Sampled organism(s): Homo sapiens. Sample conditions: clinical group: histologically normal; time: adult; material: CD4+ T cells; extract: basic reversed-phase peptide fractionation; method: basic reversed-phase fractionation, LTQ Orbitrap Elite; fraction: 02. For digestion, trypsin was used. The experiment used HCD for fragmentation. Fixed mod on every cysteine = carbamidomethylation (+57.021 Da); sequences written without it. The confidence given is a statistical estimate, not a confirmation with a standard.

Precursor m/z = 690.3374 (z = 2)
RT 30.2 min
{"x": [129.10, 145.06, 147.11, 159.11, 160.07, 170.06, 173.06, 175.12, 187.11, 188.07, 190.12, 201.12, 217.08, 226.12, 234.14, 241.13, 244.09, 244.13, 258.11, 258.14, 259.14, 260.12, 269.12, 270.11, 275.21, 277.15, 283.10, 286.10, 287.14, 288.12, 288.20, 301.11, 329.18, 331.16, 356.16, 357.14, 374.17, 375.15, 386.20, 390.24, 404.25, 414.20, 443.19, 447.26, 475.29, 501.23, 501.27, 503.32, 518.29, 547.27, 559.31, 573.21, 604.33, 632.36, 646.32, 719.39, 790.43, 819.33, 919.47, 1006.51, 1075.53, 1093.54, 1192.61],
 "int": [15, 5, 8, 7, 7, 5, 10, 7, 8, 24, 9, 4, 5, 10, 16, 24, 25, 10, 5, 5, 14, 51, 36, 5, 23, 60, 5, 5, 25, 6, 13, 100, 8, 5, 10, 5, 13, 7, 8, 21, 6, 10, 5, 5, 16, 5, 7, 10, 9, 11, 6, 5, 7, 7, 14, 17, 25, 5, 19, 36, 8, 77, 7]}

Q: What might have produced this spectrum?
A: [Carbamyl]-GSVSSEASELDKK, probability 99%

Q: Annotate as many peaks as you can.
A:
1093.54: y10
1006.51: y9
269.12: b3-H2O
287.14: b3
790.43: y7
188.07: b2
275.21: y2
390.24: y3
919.47: y8
719.39: y6
129.10: y1-H2O
259.14: a3
374.17: b4
547.27: y10++
356.16: b4-H2O
503.32: y4
244.13: int(DK)
1075.53: y10-H2O
187.11: int(SV)
147.11: y1
159.11: int(SV-CO)
632.36: y5
160.07: a2
1192.61: y11
375.15: int(SSEA)
288.12: int(SEA)
217.08: int(SE)
170.06: b2-H2O
270.11: int(SEA-H2O)
443.19: b5-H2O

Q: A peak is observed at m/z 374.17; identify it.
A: m/z: 374.17 | Ion: b4 | Description: the first 4 residues (GSVS), charge 1+

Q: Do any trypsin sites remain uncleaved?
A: 1, after K12.

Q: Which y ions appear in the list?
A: y1, y2, y3, y4, y5, y6, y7, y8, y9, y10 and y11.